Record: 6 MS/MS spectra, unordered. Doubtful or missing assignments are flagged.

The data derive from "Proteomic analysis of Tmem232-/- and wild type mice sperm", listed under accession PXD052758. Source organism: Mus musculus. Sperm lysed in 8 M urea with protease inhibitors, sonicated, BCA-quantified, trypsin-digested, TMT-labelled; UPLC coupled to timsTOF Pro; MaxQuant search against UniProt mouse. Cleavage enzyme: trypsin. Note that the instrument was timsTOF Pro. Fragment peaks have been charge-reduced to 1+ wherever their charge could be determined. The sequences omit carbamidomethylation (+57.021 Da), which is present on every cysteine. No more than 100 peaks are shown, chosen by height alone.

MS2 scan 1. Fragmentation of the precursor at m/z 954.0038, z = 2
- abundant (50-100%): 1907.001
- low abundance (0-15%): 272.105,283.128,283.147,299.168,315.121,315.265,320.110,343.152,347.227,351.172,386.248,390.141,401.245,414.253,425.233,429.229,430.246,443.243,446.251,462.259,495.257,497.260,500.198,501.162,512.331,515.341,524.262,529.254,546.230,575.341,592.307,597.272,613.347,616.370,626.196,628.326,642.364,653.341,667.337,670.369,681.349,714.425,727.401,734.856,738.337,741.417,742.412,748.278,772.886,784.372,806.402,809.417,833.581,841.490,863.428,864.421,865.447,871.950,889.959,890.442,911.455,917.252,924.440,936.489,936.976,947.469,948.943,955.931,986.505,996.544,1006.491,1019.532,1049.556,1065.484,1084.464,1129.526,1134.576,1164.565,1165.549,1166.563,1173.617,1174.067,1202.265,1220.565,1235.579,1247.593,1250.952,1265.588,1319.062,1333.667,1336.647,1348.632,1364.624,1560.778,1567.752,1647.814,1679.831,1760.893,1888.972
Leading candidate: KVITAFNDGLNHLDSLK + a sodium ion in place of a proton (+21.982 Da) (site open) [toss-up, 40%]; or none of these [toss-up, 60%]
Fragment assignments:
347.23  y3
462.26  y4
575.34  y5
809.42  y7-NH3
871.95  b16-H2O++
889.96  y16++
911.46  b8
996.54  y9
1247.59  y11
1560.78  b14
1647.81  b15
1679.83  y15
1760.89  b16
1907.00  parent

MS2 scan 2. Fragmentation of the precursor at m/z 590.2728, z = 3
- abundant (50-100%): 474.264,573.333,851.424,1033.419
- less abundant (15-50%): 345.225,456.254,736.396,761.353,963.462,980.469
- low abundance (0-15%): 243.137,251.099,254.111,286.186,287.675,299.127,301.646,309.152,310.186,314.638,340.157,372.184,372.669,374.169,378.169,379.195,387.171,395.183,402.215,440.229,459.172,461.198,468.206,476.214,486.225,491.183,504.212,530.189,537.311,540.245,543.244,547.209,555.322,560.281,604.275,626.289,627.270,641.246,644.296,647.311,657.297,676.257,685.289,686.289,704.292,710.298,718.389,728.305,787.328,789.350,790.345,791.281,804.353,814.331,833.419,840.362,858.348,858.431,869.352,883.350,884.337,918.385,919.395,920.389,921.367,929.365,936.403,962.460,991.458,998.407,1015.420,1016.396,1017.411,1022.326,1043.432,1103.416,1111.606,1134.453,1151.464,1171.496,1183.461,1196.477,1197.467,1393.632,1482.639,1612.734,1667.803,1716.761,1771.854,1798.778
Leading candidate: NKDQGTYE[Dehydrated]DYVEGLR [toss-up, 45%]; or NKDQGTYED[Dehydrated]YVEGLR [long shot, 10%]; or none of these [toss-up, 45%]
Positional isomers that this scan does not fully resolve.
Fragment assignments for the first candidate:
340.16  b3-H2O
345.23  y3
372.18  internal-KDQ
395.18  b7-H2O++
456.25  y4-H2O
474.26  y4
486.23  b4
543.24  b5
555.32  y5-H2O
573.33  y5
626.29  b6-H2O
627.27  b6-NH3
644.30  b6
704.29  b12-NH3++
718.39  y6-H2O
736.40  y6
789.35  b7-H2O
790.35  b7-NH3
833.42  y7-H2O
851.42  y7
918.39  b8
962.46  y8
1015.42  b9-H2O
1016.40  b9-NH3
1033.42  b9
1196.48  b10
1393.63  y12-H2O

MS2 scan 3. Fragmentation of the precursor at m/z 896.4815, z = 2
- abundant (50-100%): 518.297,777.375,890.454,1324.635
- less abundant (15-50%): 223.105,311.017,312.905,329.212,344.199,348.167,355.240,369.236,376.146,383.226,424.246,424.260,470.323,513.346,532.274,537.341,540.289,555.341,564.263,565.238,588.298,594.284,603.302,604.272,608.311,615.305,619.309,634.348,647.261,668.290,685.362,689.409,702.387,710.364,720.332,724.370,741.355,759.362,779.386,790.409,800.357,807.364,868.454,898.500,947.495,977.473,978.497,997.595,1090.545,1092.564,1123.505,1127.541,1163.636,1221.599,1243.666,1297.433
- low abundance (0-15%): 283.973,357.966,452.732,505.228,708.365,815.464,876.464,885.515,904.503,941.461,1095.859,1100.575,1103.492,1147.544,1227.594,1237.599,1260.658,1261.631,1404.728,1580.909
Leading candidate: VIAAISM[Oxidation]LSLGSN[Deamidated]GNLSK [very likely, 95%]
Fragment assignments:
329.21  y3-H2O
355.24  b4
518.30  y5
537.34  b6-H2O
555.34  b6
615.31  y6-H2O
619.31  y12++
702.39  b7
710.36  y14-H2O++
759.36  y8-H2O
777.38  y8
790.41  y16++
815.46  b8
890.45  y9
977.47  y10
1237.60  y12
1324.64  y13

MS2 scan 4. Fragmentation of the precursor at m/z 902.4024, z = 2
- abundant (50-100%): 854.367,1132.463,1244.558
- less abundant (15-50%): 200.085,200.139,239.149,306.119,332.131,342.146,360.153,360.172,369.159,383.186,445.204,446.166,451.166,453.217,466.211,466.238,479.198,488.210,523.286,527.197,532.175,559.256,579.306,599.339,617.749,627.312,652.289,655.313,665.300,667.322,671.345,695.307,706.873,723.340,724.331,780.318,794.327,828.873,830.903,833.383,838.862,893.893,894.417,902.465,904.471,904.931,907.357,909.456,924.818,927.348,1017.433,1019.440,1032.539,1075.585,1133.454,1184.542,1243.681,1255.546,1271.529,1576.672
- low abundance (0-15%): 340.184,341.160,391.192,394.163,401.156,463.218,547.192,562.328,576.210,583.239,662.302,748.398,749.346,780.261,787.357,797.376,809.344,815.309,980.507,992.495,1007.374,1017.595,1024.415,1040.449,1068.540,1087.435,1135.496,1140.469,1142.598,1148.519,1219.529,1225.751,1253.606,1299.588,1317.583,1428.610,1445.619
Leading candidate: LNMEAIN[Deamidated]YMAADGDFK [near certain, 99%]
Fragment assignments:
200.14  a2
341.16  b3-H2O
342.15  b3-NH3
391.19  y3-H2O
446.17  internal-NMEA
463.22  internal-AIN[Deamidated]Y
466.24  y4
488.21  b4
559.26  b5
652.29  y6
655.31  b6-NH3
723.34  y7
780.32  y14-NH3++
787.36  b7
854.37  y8
893.89  parent-NH3++
1017.43  y9
1132.46  y10
1135.50  b10-NH3
1428.61  y13-NH3
1445.62  y13
1576.67  y14

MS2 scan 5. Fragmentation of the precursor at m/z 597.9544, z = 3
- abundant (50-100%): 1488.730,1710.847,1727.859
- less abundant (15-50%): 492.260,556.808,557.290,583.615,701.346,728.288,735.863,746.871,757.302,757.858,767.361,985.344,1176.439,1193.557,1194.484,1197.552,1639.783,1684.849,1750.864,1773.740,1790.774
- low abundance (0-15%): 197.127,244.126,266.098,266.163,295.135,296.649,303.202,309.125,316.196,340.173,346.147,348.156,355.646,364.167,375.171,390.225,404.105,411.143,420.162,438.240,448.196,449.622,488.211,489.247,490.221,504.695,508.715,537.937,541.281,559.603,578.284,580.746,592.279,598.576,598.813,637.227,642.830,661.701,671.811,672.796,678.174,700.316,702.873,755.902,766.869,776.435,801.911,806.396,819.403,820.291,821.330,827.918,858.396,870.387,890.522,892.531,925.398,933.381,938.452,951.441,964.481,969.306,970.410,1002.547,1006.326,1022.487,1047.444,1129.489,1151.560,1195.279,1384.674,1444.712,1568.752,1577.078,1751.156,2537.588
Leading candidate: M[Oxidation]LSCEHELLK[Carbamyl]KGCK [toss-up, 40%]; or none of these [toss-up, 60%]
Fragment assignments:
197.13  b2-CH4SO
348.16  b3
364.17  y3
492.26  y4
508.72  b8++
592.28  parent-NH3+++
637.23  b5
642.83  y10++
757.86  y12-NH3++
776.44  y6
1129.49  b9
1444.71  y11

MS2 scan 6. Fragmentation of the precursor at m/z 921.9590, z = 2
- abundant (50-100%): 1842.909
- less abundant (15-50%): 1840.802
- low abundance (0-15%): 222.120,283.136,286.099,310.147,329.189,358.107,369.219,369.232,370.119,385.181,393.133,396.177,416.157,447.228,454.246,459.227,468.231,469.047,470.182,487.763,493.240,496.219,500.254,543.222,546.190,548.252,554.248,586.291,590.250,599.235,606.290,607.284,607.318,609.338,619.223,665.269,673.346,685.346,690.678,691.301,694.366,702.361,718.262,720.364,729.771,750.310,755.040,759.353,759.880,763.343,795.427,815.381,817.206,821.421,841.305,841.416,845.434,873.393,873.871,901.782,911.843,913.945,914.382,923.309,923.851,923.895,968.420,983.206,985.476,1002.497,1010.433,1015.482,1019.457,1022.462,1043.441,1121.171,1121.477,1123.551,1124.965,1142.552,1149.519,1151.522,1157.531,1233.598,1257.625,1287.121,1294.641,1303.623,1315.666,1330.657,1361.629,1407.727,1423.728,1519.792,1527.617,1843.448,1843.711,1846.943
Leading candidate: GPP[Oxidation]GPQGLPGQPGTAGEPGR [long shot, 35%]; or none of these [likely, 65%]
Fragment assignments:
329.19  y3
586.29  y6
590.25  b7-NH3
607.28  b7
702.36  b8-H2O
720.36  b8
759.88  y16++
841.42  y9
985.48  b11-NH3
1002.50  b11
1123.55  y12
1257.63  b14
1842.91  parent